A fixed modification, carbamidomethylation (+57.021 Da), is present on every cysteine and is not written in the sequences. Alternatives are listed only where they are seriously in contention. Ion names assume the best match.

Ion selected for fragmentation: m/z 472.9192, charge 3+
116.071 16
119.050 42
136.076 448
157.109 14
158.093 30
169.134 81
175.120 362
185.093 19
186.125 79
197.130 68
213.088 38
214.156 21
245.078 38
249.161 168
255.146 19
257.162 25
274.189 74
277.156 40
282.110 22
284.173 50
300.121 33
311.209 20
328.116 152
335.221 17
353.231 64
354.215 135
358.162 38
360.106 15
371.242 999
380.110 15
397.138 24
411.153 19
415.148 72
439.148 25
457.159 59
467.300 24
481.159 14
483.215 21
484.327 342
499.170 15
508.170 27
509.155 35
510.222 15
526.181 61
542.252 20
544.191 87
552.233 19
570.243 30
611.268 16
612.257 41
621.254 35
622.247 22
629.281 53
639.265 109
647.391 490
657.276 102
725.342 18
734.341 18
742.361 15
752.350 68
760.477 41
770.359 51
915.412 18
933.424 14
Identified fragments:
136.076	immonium Y
157.109	y1-H2O
158.093	y1-NH3
169.134	PV-CO internal
175.120	y1
185.093	b2
186.125	y3++
197.130	PV internal
213.088	PD internal
245.078	DE internal
249.161	LY-CO internal
257.162	y2-NH3
274.189	y2
277.156	LY internal
282.110	b3-H2O
300.121	b3
328.116	PDD internal
353.231	y3-H2O
354.215	y3-NH3
358.162	DEL internal
360.106	DDE internal
371.242	y3
397.138	b4-H2O
415.148	b4
457.159	PDDE internal
467.300	y4-NH3
484.327	y4
526.181	b5-H2O
544.191	b5
570.243	PDDEL internal
629.281	a6
639.265	b6-H2O
647.391	y5
657.276	b6
742.361	a7
752.350	b7-H2O
760.477	y6
770.359	b7
915.412	b8-H2O
933.424	b8
Top hit: SPDDELLYLPVR
Assignment confidence: 0.99
Formula: C64H101N15O21 | Mass error: +4.3 ppm | Bond coverage: 10 of 11 | Protein match: Tumor protein 63 (TP63, Q9H3D4) | Observed mass: 1415.736 Da | Order taken from the database: S1-P2

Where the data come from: Species sampled: Homo sapiens. Proteolytic enzyme: trypsin. Fragment ions were generated by HCD.